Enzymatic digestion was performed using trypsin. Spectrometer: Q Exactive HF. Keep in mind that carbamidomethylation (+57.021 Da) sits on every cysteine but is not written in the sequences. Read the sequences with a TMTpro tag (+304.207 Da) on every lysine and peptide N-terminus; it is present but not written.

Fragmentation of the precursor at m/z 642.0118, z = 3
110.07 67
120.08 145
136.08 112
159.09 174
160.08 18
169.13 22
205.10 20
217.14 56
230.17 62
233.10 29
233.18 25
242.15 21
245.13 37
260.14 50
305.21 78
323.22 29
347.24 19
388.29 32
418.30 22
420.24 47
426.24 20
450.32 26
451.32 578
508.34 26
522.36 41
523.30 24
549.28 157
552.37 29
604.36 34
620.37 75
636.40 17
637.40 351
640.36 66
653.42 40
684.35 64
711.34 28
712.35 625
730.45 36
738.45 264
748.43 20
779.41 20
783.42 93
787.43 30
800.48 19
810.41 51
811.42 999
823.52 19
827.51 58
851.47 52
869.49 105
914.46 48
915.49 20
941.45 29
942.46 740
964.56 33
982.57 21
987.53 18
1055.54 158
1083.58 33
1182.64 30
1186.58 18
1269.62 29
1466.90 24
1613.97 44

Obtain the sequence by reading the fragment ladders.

The 3+ precursor ion, m/z 642.0118, has neutral mass 1923.014 Da.

From a start of water plus a proton (19.018), the y ions read from the C-terminal end:
y1 451.32: +432.30 = K(+304.21)
y2 637.40: +186.08 = W
y3 738.45: +101.05 = T
y4 869.49: +131.04 = M
y5 982.57: +113.08 = L/I
Spacing between the final y ion and MH+: 941.45 = an unresolved gap

b ions: N-terminus first, starting mass one proton (1.007):
b1 420.24: +419.23 = D with the terminal +304.21
b2 549.28: +129.04 = E
b3 712.35: +163.07 = Y
b4 811.42: +99.07 = V
b5 942.46: +131.04 = M
b6 1055.54: +113.08 = L/I
b7 1186.58: +131.04 = M
Last b ion to MH+ minus water: 719.43 = an unresolved gap

We match the spectrum to DEYVMLMTWK, calculated mass 1923.013 Da. Telling L from I takes more than these masses.

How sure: 99%
Ion assignments:
m/z 451.32: y1 +K
m/z 637.40: y2 +W
m/z 738.45: y3 +T
m/z 869.49: y4 +M
m/z 982.57: y5 +L
m/z 420.24: b1 +D
m/z 549.28: b2 +E
m/z 712.35: b3 +Y
m/z 811.42: b4 +V
m/z 942.46: b5 +M
m/z 1055.54: b6 +L
m/z 1186.58: b7 +M
m/z 620.37: y2-NH3
m/z 851.47: y4-H2O
m/z 426.24: y4-H2O^2
m/z 964.56: y5-H2O
m/z 1269.62: b8-H2O
m/z 684.35: a3
m/z 783.42: a4
m/z 914.46: a5
m/z 205.10: internal-MT-CO
m/z 217.14: internal-ML-CO
m/z 233.10: internal-MT
m/z 245.13: internal-ML
m/z 136.08: immonium Y
m/z 159.09: immonium W
m/z 305.21: tag ion